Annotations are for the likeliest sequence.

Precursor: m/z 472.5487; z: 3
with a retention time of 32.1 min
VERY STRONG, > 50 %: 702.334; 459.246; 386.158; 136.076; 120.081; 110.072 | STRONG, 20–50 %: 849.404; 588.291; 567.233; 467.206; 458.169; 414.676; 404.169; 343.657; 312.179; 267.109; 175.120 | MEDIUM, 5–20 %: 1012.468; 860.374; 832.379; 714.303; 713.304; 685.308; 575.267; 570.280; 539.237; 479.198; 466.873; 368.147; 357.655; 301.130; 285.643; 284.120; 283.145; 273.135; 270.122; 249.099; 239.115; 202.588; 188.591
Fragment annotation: y1 +R = 175.120, y2 +H = 312.179, y3 +F = 459.246, y4 +Q[+0.9840] = 588.291, y5 +N = 702.334, y6 +F = 849.404, y7 +Y = 1012.468, y8²⁺ +H = 575.267, b2 +HE = 267.109, b3 +H = 404.169, b3²⁺ = 202.588, b4 +Y = 567.233, b4²⁺ = 284.120, b5 +F = 714.303, b5²⁺ = 357.655, b6²⁺ +N = 414.676, b7²⁺ +Q[+0.9840] = 479.198, y4-H2O = 570.280, y5-NH3 = 685.308, y6-NH3 = 832.379, b2-H2O = 249.099, b3-H2O = 386.158, a2 = 239.115, a4 = 539.237, parent-NH3³⁺ = 466.873, internal HY-CO = 273.135, internal HY = 301.130, immonium H = 110.072, immonium F = 120.081, immonium Y = 136.076, parent-NH3³⁺ M+1 = 467.206
Proposed peptide: HEHYFNQ[+0.9840]FHR [confident, 99%]
PTMs: deamidation on Q7 | Error: +5.4 ppm | Explained intensity: 88% | Source protein: Calreticulin-3 (CALR3, Q96L12) | Residues the ladder does not order: H1-E2

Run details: The biological source of the sample is Homo sapiens. The digesting enzyme was trypsin. Frag. method: HCD.